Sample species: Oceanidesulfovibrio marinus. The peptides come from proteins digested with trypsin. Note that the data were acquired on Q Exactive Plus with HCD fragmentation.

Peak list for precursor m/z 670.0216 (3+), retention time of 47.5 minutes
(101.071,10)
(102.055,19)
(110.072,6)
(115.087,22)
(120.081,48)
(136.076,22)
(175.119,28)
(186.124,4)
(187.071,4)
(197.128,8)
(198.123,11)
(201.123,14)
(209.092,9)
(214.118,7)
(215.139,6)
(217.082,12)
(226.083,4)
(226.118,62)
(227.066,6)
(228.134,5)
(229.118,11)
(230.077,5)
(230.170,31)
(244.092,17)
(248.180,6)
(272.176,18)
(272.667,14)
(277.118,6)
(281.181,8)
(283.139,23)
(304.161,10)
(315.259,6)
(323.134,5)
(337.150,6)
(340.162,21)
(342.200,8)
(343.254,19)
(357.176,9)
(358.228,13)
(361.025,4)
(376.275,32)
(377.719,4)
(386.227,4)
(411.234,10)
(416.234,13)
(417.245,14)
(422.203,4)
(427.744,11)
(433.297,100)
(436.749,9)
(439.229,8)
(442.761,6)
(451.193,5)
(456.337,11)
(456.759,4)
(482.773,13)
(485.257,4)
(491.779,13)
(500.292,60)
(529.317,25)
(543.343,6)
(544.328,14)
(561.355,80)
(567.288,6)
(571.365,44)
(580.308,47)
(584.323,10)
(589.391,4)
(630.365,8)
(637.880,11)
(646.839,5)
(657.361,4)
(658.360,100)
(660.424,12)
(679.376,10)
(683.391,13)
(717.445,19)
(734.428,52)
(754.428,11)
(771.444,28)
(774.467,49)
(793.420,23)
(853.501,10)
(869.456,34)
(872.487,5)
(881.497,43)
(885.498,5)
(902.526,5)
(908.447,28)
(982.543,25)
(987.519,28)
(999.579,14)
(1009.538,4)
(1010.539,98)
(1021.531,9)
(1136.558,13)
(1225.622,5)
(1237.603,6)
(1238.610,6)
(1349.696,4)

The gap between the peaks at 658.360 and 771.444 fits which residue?
Observed 113.084, residue mass 113.084, matched to leucine or isoleucine (L/I).

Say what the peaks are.
y1 +R (175.119); y2 +E (304.161); y3 +L (417.245); y4 +Y (580.308); y5 +V (679.376); y6 +N (793.420); y7 +N(+0.98) (908.447); y8 +L (1021.531); y9 +D (1136.558); y10 +T (1237.603); b2 +(+229.16)-GE (416.234); b3 +L (529.317); b4 +E (658.360); b5 +I (771.444); b6 +T (872.487); b7 +D (987.519); a4 (630.365); int ELEI (485.257); imm(E) (102.055); imm(Y) (136.076); whole tag (230.170); y10 isotope (1238.610)

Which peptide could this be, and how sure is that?
1. (+229.16)-GELEITDLN(+0.98)NVYLER [very high]

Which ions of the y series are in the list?
y1, y2, y3, y4, y5, y6, y7, y8, y9 and y10.

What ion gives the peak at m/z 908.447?
The peak at m/z 908.447 is the ion y7, which here means the last 7 residues (NNVYLER), charge 1+.

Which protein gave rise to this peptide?
Glucose-1-phosphate thymidylyltransferase (rfbA, A0A6P1ZM82), residues 193 to 207.